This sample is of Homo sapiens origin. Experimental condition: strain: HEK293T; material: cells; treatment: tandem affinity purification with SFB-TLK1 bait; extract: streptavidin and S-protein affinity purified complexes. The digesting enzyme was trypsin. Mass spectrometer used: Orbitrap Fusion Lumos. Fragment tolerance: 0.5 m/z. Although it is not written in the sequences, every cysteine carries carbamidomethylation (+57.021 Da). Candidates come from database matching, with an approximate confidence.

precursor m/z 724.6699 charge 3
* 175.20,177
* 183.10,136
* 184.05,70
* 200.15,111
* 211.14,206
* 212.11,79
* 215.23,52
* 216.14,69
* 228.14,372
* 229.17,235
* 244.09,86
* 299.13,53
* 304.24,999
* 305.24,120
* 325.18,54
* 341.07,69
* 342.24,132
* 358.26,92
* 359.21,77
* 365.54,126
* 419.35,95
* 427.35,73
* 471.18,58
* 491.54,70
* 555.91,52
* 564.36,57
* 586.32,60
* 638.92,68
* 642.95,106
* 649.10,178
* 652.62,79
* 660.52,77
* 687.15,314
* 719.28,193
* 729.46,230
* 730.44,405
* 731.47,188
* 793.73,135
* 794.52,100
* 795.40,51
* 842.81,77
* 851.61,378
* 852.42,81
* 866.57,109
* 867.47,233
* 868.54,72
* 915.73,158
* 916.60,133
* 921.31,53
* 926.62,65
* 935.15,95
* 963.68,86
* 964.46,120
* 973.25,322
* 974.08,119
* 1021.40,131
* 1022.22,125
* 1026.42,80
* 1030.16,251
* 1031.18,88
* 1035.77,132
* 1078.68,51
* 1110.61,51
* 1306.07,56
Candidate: INNEDNSQFKDHPTLN[+0.9840]ER
Estimated confidence: 0.99
Mods: deamidation on N16
Molecular formula: C90H138N28O35
Monoisotopic mass: 2170.9879 Da
Error: -0.0 ppm
Share of listed intensity explained: 53%
Protein: Serine/threonine-protein kinase tousled-like 1 (TLK1, Q9UKI8)
Residues: 438-455
Protein's organism: Homo sapiens
Neutral mass: 2170.988 Da
Stretches of unproven order: N6-F9, K10-D11, P13-L15
Assignments: 175.20 (y_1) | 200.15 (a_2) | 211.14 (b_2-NH3) | 228.14 (b_2) | 304.24 (y_2) | 325.18 (b_3-NH3) | 342.24 (b_3) | 419.35 (y_3) | 471.18 (b_4) | 555.91 (y_9++) | 586.32 (b_5) | 649.10 (y_16+++) | 687.15 (y_17+++) | 730.44 (y_6) | 731.47 (y_6 isotope) | 851.61 (y_14++) | 867.47 (y_7) | 935.15 (b_16++) | 973.25 (y_16++) | 1030.16 (y_17++) | 1110.61 (y_9)